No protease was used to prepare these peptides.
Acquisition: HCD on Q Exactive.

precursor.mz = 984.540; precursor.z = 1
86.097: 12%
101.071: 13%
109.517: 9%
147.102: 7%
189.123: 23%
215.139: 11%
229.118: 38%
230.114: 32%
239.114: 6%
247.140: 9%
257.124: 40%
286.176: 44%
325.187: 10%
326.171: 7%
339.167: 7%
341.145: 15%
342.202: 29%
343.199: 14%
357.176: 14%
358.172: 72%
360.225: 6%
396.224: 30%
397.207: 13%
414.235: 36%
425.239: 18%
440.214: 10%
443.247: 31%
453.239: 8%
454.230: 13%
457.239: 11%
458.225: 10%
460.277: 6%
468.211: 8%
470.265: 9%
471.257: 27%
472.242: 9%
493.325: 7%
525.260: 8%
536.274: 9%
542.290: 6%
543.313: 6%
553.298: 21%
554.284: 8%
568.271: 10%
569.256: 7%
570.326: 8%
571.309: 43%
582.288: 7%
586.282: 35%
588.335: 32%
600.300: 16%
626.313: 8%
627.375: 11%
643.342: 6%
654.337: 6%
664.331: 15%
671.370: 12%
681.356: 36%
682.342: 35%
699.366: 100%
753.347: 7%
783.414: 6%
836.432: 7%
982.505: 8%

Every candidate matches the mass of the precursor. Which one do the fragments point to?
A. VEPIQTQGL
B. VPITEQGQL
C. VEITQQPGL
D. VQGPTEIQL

The answer is C. Matched b and y fragment ions: 3 for A, 0 for B, 10 for C and 0 for D.

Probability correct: 99%
Peak labels:
189.12,y2
286.18,y3
414.24,y4
542.29,y5
643.34,y6
229.12,b2
342.20,b3
443.25,b4
571.31,b5
699.37,b6
396.22,y4-H2O
397.21,y4-NH3
626.31,y6-NH3
425.24,b4-H2O
553.30,b5-H2O
554.28,b5-NH3
681.36,b6-H2O
682.34,b6-NH3
543.31,a5
671.37,a6
215.14,internal-IT
230.11,internal-TQ
257.12,internal-QQ
325.19,internal-ITQ-H2O
343.20,internal-ITQ
358.17,internal-TQQ
471.26,internal-ITQQ
472.24,internal-EITQ
86.10,Imm-L/I
101.07,Imm-Q